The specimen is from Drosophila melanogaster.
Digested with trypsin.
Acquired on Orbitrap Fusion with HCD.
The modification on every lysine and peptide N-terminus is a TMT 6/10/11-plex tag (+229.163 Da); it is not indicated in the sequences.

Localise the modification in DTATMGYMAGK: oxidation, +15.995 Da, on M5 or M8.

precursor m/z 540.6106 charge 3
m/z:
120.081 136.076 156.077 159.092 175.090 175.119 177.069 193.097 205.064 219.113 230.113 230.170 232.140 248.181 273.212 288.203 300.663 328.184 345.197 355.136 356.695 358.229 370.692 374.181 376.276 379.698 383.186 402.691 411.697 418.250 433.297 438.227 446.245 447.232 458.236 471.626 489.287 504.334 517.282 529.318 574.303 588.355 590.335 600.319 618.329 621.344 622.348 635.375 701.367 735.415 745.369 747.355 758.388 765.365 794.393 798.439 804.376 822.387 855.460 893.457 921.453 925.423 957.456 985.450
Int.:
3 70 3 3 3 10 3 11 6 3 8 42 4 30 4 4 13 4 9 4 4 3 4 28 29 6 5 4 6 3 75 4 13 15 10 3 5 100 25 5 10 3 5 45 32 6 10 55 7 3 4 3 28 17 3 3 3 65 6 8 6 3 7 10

With the modification on M5 there is a fit to y4 at 635.375, b5 at 765.365 and b6 at 822.387; with it on M8 there is not. The site turns out to be M5: DTATM[Oxidation]GYMAGK.

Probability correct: 0.99
Annotated peaks: 136.076 Y immonium, 177.069 internal M[Oxidation]G-CO, 205.064 internal M[Oxidation]G, 230.170 cleaved tag, 345.197 b1, 376.276 y1, 418.250 a2, 433.297 y2, 446.245 b2, 489.287 a3, 504.334 y3, 517.282 b3, 590.335 a4, 600.319 b4-H2O, 618.329 b4, 635.375 y4, 701.367 b5-CH4SO, 747.355 b5-H2O, 758.388 b6-CH4SO, 765.365 b5, 794.393 a6, 798.439 y5, 804.376 b6-H2O, 822.387 b6, 855.460 y6, 921.453 b7-CH4SO, 957.456 a7, 985.450 b7